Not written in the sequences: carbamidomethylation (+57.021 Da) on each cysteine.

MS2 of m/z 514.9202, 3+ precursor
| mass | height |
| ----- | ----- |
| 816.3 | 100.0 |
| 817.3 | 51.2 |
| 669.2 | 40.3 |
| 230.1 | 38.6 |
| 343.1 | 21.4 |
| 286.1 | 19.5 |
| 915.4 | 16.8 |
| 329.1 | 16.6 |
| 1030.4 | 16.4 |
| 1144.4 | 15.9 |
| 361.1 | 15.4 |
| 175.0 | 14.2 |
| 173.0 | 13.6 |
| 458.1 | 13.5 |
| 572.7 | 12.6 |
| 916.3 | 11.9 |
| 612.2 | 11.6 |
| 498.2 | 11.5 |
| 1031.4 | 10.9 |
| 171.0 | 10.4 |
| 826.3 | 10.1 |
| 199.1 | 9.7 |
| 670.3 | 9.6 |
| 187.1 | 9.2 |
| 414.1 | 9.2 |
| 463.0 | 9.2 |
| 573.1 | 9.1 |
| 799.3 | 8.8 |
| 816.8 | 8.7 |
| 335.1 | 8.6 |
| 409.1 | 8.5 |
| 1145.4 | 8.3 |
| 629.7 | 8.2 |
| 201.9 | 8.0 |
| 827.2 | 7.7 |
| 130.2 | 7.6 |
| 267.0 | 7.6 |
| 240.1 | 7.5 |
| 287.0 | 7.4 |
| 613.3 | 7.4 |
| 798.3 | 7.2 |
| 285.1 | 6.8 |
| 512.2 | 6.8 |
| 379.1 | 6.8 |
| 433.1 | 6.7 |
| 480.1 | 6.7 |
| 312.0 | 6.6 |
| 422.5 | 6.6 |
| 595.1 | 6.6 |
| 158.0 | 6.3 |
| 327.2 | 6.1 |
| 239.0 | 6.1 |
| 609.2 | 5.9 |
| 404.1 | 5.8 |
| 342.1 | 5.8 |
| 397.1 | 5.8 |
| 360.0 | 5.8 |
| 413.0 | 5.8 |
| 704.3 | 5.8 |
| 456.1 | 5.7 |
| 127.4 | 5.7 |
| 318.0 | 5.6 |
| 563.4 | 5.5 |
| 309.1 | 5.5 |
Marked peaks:
y_1	175.0
y_2	361.1
y_3	498.2
y_4	612.2
y_5	669.2
y_5++	335.1
y_6	816.3
y_6++	409.1
y_7	915.4
y_7++	458.1
y_8	1030.4
y_9	1144.4
y_9++	572.7
y_10++	629.7
b_2	173.0
b_3	286.1
y_1-NH3	158.0
y_2-H2O	343.1
y_3-H2O	480.1
y_4-NH3	595.1
y_5 isotope	670.3
y_7 isotope	916.3
y_8 isotope	1031.4
y_9 isotope	1145.4
Possible sequences:
* DGLINDVFGNHWR [99%]
Mods: none | Molecular formula: C69H99N21O20 | Calculated mass: 1541.7375 Da | Precursor mass error: +0.8 ppm | Intensity explained: 52% | Cleavages seen: 11 of 12 | Protein match: Putative signal transduction protein with Nacht domain (Tery_2632, Q111J7) | Position in protein: 632-644 | Taxon: Trichodesmium erythraeum | Observed mass: 1541.739 Da

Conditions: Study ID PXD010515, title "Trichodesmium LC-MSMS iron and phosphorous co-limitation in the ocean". Sample source (organism): Trichodesmium erythraeum IMS101. Sample conditions: strain: IMS101. Digestion enzyme: trypsin. Run on Orbitrap Fusion. Low-resolution MS/MS; allow 0.5 m/z on fragment masses.